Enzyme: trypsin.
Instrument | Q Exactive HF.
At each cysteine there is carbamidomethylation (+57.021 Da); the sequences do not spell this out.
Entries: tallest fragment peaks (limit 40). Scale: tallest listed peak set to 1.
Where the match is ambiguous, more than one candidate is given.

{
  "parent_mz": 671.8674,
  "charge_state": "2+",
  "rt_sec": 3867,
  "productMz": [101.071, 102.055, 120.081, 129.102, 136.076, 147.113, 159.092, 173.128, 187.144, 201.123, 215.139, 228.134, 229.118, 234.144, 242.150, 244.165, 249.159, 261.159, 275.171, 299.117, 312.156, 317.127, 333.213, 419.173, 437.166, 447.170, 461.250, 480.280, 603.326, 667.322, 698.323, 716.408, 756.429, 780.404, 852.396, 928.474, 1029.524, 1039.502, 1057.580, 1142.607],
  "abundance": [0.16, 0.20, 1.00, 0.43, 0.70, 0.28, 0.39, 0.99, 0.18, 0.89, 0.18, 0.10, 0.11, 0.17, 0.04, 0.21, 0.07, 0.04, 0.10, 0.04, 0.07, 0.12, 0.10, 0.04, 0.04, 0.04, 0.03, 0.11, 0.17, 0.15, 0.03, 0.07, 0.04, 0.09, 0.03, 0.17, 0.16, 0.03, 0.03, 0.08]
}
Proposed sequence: SLLTGDYLFVSK
Assignment confidence: 99%
Runners-up: none
Modifications: none
Error: +1.7 ppm
Cleavages seen: 8 of 11
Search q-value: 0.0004
Observed mass: 1341.720 Da
Peak labels:
120.081: immonium F
129.102: y1-H2O
136.076: immonium Y
147.113: y1
173.128: a2
187.144: int. LT-CO
201.123: b2
215.139: int. LT
234.144: y2
261.159: int. LF
333.213: y3
437.166: int. TGDY
480.280: y4
756.429: y6
928.474: y8
1029.524: y9
1142.607: y10